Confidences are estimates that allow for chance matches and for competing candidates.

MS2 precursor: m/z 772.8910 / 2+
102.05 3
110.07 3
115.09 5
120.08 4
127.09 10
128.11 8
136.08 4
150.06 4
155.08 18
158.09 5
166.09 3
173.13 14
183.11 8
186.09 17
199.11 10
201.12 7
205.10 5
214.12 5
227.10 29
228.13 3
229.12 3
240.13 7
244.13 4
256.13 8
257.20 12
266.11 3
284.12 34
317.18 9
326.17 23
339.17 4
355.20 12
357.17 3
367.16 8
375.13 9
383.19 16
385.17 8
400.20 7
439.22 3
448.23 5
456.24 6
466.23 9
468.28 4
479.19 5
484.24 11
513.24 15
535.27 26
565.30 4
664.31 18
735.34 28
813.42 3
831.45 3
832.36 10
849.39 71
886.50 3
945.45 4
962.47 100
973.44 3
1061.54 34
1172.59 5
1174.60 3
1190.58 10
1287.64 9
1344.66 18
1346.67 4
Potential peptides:
  VTGPEVINAESRAAM, 0.99
Modified residues: none
Theoretical neutral mass: 1543.7664 Da
Precursor error: +0.7 ppm
Matched intensity: 80%
Backbone bonds with an ion: 10 of 14
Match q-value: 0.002
Protein's organism: Pseudomonas aeruginosa
Cleavage: one end was not made by the enzyme
Labelled peaks: 102.05 immonium E; 127.09 internal GP-CO; 150.06 y1; 155.08 internal GP; 158.09 internal NA-CO; 173.13 a2; 183.11 b2-H2O; 186.09 internal NA; 199.11 internal PE-CO; 201.12 b2; 227.10 internal PE; 228.13 internal IN; 229.12 internal EV; 240.13 b3-H2O; 256.13 internal TGP; 266.11 internal GPE-H2O; 284.12 internal GPE; 326.17 internal PEV; 355.20 b4; 383.19 internal GPEV; 385.17 internal TGPE; 456.24 a5; 466.23 b5-H2O; 484.24 b5; 535.27 y5; 565.30 b6-H2O; 664.31 y6; 735.34 y7; 832.36 y8-NH3; 849.39 y8; 945.45 y9-NH3; 962.47 y9; 1061.54 y10; 1190.58 y11; 1287.64 y12; 1344.66 y13

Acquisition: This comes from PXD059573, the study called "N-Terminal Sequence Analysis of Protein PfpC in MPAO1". Sample: Pseudomonas aeruginosa PAO1. The peptides result from digestion with chymotrypsin. Note that the instrument was Q Exactive HF.